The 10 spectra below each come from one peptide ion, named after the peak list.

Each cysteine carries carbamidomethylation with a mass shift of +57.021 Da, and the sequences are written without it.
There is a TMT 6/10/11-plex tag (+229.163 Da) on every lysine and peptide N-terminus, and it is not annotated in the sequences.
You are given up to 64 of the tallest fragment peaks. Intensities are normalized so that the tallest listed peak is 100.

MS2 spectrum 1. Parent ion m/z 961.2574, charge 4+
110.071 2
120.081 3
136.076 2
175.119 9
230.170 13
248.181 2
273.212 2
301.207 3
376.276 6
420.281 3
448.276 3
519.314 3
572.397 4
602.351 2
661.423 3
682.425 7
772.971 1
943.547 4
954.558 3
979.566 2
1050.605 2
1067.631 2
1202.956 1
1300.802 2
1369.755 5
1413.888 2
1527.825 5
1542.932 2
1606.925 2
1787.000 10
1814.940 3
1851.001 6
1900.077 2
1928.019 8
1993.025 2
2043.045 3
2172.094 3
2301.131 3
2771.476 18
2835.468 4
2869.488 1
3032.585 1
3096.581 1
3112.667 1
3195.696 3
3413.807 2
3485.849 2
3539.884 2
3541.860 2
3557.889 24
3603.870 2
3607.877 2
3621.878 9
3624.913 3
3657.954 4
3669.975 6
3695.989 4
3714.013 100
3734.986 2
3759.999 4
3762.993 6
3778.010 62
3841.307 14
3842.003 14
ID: AFAM(+15.99)IIDKLEEDISSSM(+15.99)TNSTAASRPPVTLR [high]
Peak labels: 2771.476 is y24-CH4SO, 3842.003 is p, 230.170 is whole tag, 1787.000 is b12-CH4SO, 175.119 is y1, 1928.019 is y19-CH4SO, 682.425 is y6, 1851.001 is b12, 1369.755 is y13, 943.547 is b7-CH4SO, 2835.468 is y24, 301.207 is b1, 2043.045 is y20-CH4SO, 120.081 is imm F, 519.314 is b3, 420.281 is a2, 448.276 is b2, 2172.094 is y21-CH4SO, 2301.131 is y22-CH4SO, 1814.940 is y18-CH4SO, 273.212 is a1, 1050.605 is y10-NH3, 1413.888 is b9-CH4SO, 1300.802 is b8-CH4SO, 1606.925 is b10, 1542.932 is b10-CH4SO, 979.566 is y9-NH3, 1067.631 is y10, 1900.077 is b13-CH4SO, 602.351 is b4-CH4SO, 3096.581 is b25-CH4SO, 3112.667 is y27-CH4SO

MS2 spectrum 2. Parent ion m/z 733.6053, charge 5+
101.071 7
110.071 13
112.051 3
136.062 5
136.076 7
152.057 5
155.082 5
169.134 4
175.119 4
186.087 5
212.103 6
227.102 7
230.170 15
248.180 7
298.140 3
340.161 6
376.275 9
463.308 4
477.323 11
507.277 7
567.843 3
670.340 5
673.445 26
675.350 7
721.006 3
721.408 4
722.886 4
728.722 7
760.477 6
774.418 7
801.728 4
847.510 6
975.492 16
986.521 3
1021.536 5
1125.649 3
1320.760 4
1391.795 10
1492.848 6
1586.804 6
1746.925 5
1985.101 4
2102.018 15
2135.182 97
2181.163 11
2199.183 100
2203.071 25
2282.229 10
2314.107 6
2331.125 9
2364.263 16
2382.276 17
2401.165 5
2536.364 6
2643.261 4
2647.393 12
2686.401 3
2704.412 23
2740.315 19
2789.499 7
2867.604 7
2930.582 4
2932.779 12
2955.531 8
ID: ADYEKHKVYACEVTHQGLSSPVTK [high]
Peak labels: 673.445 is y4, 2704.412 is b17, 2382.276 is b14, 2364.263 is b14-H2O, 230.170 is whole tag, 110.071 is imm H, 2647.393 is b16, 477.323 is y2, 376.275 is y1, 136.076 is imm Y, 101.071 is imm Q, 847.510 is y6, 760.477 is y5, 2686.401 is b17-H2O

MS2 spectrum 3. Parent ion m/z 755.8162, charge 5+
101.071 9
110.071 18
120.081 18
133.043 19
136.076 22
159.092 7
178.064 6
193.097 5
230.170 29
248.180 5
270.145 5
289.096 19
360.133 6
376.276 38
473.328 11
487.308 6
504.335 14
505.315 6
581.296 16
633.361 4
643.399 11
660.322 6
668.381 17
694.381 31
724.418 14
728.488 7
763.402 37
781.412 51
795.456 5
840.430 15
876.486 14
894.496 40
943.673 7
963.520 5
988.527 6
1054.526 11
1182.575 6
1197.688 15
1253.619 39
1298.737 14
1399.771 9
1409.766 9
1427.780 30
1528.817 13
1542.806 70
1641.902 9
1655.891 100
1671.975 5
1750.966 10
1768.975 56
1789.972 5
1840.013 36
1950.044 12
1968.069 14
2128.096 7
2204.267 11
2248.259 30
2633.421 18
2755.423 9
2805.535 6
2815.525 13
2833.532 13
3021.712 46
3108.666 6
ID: EFGGGHIKDELFGTVKDDLSFAGYQK [high]
Peak labels: 376.276 is y1, 230.170 is whole tag, 136.076 is imm Y, 110.071 is imm H, 2633.421 is b18, 120.081 is imm F, 504.335 is y2, 724.418 is y4, 1528.817 is b10, 2815.525 is b20-H2O, 2833.532 is b20, 1641.902 is b11, 1399.771 is b9, 101.071 is imm Q, 487.308 is y2-NH3, 3108.666 is b23, 2805.535 is a20, 795.456 is y5

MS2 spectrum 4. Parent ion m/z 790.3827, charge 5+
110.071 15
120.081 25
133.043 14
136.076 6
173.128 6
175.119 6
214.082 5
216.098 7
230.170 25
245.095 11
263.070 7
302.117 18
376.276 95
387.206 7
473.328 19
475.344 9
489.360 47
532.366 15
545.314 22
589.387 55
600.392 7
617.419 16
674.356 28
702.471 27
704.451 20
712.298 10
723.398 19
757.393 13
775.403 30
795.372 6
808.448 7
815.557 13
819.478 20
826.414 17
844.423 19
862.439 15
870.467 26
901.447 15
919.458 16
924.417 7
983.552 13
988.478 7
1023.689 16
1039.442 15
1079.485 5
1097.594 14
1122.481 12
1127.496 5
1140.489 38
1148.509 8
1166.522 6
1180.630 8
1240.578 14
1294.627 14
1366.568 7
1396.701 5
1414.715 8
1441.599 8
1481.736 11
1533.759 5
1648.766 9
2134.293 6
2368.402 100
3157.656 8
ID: VTDETSGCSLTCAQFHPDGLIFGTGTM(+15.99)DSQIK [high]
Peak labels: 376.276 is y1, 489.360 is y2, 775.403 is b5, 674.356 is b4, 230.170 is whole tag, 120.081 is imm F, 545.314 is b3, 704.451 is y4, 819.478 is y5, 844.423 is b6-H2O, 617.419 is y3, 919.458 is b7, 110.071 is imm H, 901.447 is b7-H2O, 862.439 is b6, 133.043 is imm C(cam), 757.393 is b5-H2O, 1148.509 is b9-H2O, 600.392 is y3-NH3, 216.098 is int GTG, 1166.522 is b9, 1079.485 is b8

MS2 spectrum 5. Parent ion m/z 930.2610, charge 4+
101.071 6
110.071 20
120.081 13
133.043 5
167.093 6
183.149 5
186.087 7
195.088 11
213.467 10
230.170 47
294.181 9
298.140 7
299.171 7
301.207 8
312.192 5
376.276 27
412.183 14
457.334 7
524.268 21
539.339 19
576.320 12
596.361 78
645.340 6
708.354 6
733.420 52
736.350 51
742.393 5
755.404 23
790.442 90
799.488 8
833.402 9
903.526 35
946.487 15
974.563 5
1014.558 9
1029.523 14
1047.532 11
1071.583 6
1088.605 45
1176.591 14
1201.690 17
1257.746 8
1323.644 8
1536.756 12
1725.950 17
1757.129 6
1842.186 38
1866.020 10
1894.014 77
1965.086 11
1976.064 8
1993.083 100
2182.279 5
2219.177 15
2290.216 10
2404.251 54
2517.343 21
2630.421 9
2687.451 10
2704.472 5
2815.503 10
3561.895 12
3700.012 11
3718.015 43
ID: ASSTCPLTFENVKVPEANILGQIGHGYK [very high]
Peak labels: 1993.083 is b14, 790.442 is y5, 596.361 is y3, 1894.014 is b13, 2404.251 is b18, 733.420 is y4, 736.350 is b5, 230.170 is whole tag, 1088.605 is y8, 3718.015 is p, 903.526 is y6, 376.276 is y1, 2517.343 is b19, 110.071 is imm H, 539.339 is y2, 1725.950 is y14, 1201.690 is y9, 2219.177 is b16, 946.487 is b7, 1029.523 is b8-H2O, 412.183 is int PEAN, 1176.591 is b9-H2O, 120.081 is imm F, 576.320 is b4, 1536.756 is b12, 195.088 is int GH, 1047.532 is b8, 1965.086 is a14, 2687.451 is b21, 2815.503 is b22, 2290.216 is b17, 1866.020 is a13, 294.181 is int PLT-H2O, 833.402 is b6, 1014.558 is y7-NH3, 2630.421 is b20, 1976.064 is b14-NH3, 301.207 is b1, 1323.644 is b10, 186.087 is int AN, 457.334 is int VK, 298.140 is int PEA, 299.171 is int ANI, 1071.583 is y8-NH3, 708.354 is a5, 167.093 is int GH-CO, 101.071 is imm Q, 2182.279 is y16, 312.192 is int PLT, 133.043 is imm C(cam)

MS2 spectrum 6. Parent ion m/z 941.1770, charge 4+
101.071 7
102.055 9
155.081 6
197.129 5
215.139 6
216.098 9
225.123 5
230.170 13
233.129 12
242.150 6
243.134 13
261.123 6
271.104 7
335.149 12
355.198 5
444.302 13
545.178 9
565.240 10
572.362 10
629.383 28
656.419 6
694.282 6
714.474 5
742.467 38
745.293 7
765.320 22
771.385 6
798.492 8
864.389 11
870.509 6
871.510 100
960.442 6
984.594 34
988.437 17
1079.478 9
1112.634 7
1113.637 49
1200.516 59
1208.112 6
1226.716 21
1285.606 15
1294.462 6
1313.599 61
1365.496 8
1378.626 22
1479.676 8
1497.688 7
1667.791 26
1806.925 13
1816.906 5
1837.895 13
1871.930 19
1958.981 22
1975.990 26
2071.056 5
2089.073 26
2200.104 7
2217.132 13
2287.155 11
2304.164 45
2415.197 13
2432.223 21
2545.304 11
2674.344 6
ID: MCHIGCPDIPSLGLGPYVSIACCQTSLCNHD [high]
Peak labels: 1313.599 is b9, 1200.516 is b8, 1667.791 is b13, 1378.626 is y25-H2O^2, 988.437 is b6, 1285.606 is a9, 230.170 is whole tag, 1837.895 is b15, 545.178 is y4, 1365.496 is y11, 1479.676 is b11-H2O, 745.293 is y6, 101.071 is imm Q, 1497.688 is b11, 271.104 is y2, 960.442 is a6, 1294.462 is y10, 771.385 is b4, 355.198 is int PSLG

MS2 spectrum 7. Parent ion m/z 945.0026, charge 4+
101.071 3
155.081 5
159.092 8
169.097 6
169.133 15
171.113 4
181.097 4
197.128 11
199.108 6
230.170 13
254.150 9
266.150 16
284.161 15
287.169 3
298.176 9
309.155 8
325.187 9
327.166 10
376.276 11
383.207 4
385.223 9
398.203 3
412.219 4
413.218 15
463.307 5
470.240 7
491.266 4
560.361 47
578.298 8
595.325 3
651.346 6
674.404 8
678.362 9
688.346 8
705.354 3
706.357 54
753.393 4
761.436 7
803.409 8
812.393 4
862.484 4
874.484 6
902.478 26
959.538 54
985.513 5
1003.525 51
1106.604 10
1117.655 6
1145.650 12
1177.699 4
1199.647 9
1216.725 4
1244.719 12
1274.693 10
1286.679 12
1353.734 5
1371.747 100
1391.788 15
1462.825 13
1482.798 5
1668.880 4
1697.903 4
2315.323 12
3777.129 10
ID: SSSSQPVTPVSPVWSPGVAPTQPPAFPTSNPSK [very high]
Peak labels: 1371.747 is y11, 959.538 is y7, 706.357 is b5, 1003.525 is b8, 560.361 is y3, 902.478 is b7, 266.150 is int PPA, 413.218 is int PPAF, 284.161 is int PVS, 169.133 is int PV-CO, 230.170 is whole tag, 1286.679 is b11, 197.128 is int PV, 376.276 is y1, 1106.604 is y8, 1274.693 is y10, 327.166 is int PTQ, 325.187 is int QPV, 678.362 is a5, 254.150 is int PGV, 298.176 is int PVT, 1199.647 is b10, 578.298 is b4, 159.092 is imm W, 674.404 is y4, 803.409 is b6, 309.155 is int PTQ-H2O, 688.346 is b5-H2O, 470.240 is int SPVW, 761.436 is y5, 874.484 is a7, 199.108 is int TP, 169.097 is int AP, 985.513 is b8-H2O, 1482.798 is b13, 155.081 is int PG, 463.307 is y2, 1353.734 is y11-H2O, 1697.903 is y14, 862.484 is y6, 171.113 is int VA, 1668.880 is b14, 412.219 is int SQPV, 491.266 is b3, 383.207 is int PVW, 181.097 is int TP-H2O, 398.203 is int APTQ, 101.071 is imm Q

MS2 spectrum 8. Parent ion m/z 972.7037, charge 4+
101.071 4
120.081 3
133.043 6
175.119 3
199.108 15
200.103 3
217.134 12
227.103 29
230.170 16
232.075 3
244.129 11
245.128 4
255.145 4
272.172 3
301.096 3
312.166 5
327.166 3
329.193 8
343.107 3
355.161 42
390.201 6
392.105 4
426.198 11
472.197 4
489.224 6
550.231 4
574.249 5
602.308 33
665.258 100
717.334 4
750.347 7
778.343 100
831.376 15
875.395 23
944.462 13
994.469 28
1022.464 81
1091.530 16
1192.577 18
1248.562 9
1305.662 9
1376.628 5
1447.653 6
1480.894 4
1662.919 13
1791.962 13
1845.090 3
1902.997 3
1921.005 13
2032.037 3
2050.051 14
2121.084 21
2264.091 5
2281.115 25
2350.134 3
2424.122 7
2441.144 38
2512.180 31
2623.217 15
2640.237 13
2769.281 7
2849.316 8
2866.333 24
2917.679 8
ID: CCDLPFPEQACCAEEEKLTFINDLCGPR [very high]
Peak labels: 665.258 is b3, 778.343 is b4, 1022.464 is b6, 355.161 is int PEQ, 2441.144 is y18, 602.308 is y5, 2512.180 is y19, 227.103 is int PE, 994.469 is a6, 2281.115 is y17, 2866.333 is y22, 875.395 is b5, 2121.084 is y16, 1192.577 is y10, 1091.530 is y9, 230.170 is whole tag, 2623.217 is y20-NH3, 199.108 is int PE-CO, 831.376 is y7, 2050.051 is y15, 1921.005 is y14, 1662.919 is y12, 944.462 is y8, 1791.962 is y13, 2640.237 is y20, 217.134 is int PF-CO, 426.198 is int PEQA, 1248.562 is b8, 1305.662 is y11, 329.193 is y3, 2849.316 is y22-NH3, 2424.122 is y18-NH3, 750.347 is a4, 2769.281 is y21, 390.201 is b1, 1447.653 is b10, 133.043 is imm C(cam), 489.224 is y4, 312.166 is y3-NH3, 2264.091 is y17-NH3, 1376.628 is b9, 101.071 is imm Q, 717.334 is y6, 255.145 is y2-NH3, 245.128 is int PF, 472.197 is y4-NH3, 550.231 is b2, 392.105 is int ACC, 120.081 is imm F, 2032.037 is y15-H2O, 272.172 is y2, 175.119 is y1, 232.075 is int AC, 1902.997 is y14-H2O, 200.103 is int QA

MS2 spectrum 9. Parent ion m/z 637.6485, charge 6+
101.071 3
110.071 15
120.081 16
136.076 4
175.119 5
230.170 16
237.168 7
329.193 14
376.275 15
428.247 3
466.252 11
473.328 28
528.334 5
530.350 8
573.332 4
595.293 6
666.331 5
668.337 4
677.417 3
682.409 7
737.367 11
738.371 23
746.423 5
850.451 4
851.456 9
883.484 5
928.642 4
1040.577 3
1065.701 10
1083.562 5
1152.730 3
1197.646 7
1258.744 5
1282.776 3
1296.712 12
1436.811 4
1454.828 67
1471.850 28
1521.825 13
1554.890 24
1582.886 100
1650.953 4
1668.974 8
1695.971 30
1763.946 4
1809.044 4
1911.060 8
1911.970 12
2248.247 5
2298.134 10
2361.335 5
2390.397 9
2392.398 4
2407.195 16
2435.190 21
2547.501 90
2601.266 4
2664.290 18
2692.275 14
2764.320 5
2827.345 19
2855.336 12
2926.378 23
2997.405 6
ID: TLTSGGHAEHEGKPYCNHPCYAAM(+15.99)FGPK [very high]
Peak labels: 473.328 is y2, 2926.378 is b22, 2435.190 is b18, 2827.345 is a21, 2664.290 is a20, 120.081 is imm F, 2407.195 is a18, 230.170 is whole tag, 110.071 is imm H, 376.275 is y1, 2692.275 is b20, 2855.336 is b21, 2298.134 is b17, 530.350 is y3, 237.168 is y2^2, 2997.405 is b23, 746.423 is b6, 666.331 is b11-H2O^2, 883.484 is b7, 1083.562 is b9, 1763.946 is b13, 2601.266 is y18, 136.076 is imm Y, 677.417 is y4

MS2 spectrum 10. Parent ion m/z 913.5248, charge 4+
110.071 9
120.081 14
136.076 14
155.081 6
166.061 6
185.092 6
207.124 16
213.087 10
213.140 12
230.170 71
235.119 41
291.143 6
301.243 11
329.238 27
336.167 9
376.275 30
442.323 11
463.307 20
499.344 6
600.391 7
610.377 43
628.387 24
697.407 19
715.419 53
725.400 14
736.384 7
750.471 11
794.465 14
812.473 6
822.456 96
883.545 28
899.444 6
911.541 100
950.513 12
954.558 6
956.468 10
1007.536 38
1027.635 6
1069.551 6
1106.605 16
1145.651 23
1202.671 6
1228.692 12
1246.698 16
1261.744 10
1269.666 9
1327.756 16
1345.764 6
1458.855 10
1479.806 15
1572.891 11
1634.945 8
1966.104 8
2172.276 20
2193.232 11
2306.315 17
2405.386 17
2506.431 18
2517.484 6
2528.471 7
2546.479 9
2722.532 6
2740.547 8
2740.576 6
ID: VLGESPVPHTVLNLKEPLYVGGAPDFSK [very high]
Peak labels: 911.541 is b7, 822.456 is y5, 230.170 is whole tag, 715.419 is b5, 610.377 is y3, 235.119 is int PH, 1007.536 is y8, 376.275 is y1, 883.545 is a7, 329.238 is b1, 628.387 is b4, 1145.651 is b9, 463.307 is y2, 2172.276 is b16, 697.407 is b5-H2O, 2506.431 is y19, 2306.315 is y17, 2405.386 is y18, 207.124 is int PH-CO, 1246.698 is b10, 1327.756 is b11-H2O, 1106.605 is y9, 1479.806 is y12, 794.465 is b6-H2O, 136.076 is imm Y, 120.081 is imm F, 725.400 is y4, 1228.692 is b10-H2O, 950.513 is y7, 442.323 is b2, 301.243 is a1, 1572.891 is b13, 2193.232 is y16, 1458.855 is b12, 213.087 is int PD, 1269.666 is y10, 336.167 is int PHT, 110.071 is imm H, 1966.104 is y14, 2740.547 is y21, 600.391 is a4, 2528.471 is b19-NH3, 812.473 is b6, 2740.576 is b22-H2O, 185.092 is int SP, 499.344 is b3, 2722.532 is y21-H2O, 1345.764 is b11

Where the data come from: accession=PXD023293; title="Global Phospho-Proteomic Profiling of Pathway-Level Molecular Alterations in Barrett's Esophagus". Biological source: Homo sapiens. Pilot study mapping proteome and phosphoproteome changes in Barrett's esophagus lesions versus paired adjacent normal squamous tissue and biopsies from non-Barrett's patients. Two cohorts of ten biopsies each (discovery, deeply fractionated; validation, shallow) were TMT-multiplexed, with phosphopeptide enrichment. Biopsies lysed in 8 M urea, homogenized, reduced/alkylated, trypsin digested, TMT-11plex labelled and pooled; offline reverse-phase fractionation (discovery cohort); TiO2 phosphopeptide enrichment; Easy nLC 1200 nanoflow LC on Q Exactive HF-X, HCD; MaxQuant search. Proteins were subjected to digestion with trypsin. Mass spectrometer used: Q Exactive HF-X. Fragment m/z values are singly charged equivalents where a charge could be assigned, and as recorded otherwise.